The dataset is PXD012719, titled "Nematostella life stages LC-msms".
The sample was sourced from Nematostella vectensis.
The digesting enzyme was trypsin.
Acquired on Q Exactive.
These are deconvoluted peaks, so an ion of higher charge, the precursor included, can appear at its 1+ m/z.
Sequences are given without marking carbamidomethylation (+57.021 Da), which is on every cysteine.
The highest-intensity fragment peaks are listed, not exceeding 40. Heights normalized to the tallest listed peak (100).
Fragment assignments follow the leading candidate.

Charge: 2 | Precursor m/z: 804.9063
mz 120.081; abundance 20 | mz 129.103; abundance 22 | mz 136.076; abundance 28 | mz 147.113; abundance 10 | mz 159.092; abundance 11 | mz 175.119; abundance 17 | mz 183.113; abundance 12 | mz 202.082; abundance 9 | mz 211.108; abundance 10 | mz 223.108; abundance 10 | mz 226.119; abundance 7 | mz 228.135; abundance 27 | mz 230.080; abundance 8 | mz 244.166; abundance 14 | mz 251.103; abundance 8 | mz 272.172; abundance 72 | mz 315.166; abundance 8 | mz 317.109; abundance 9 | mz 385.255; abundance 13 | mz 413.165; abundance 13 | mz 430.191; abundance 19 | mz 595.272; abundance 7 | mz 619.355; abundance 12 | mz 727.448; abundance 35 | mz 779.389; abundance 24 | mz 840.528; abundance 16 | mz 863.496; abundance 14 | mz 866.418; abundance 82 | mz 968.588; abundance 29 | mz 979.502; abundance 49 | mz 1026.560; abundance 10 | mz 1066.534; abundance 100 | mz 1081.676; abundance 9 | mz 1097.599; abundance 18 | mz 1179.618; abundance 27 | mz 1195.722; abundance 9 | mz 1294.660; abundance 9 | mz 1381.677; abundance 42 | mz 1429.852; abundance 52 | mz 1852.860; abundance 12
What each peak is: 1066.534: y9, 866.418: y7, 272.172: y2, 979.502: y8, 1381.677: y12, 228.135: b2, 1179.618: y10, 779.389: y6, 120.081: F immonium, 430.191: b4, 175.119: y1, 413.165: b4-NH3, 385.255: y3, 619.355: y5, 211.108: b2-NH3, 317.109: int NSD, 202.082: int NS, 315.166: b3
Putative IDs:
* LNSDLSLSCSFIPR, probability 0.99
Modified residues: only the fixed ones
Explained intensity: 61%
Cleavages seen: 11 of 13
Neutral mass: 1607.798 Da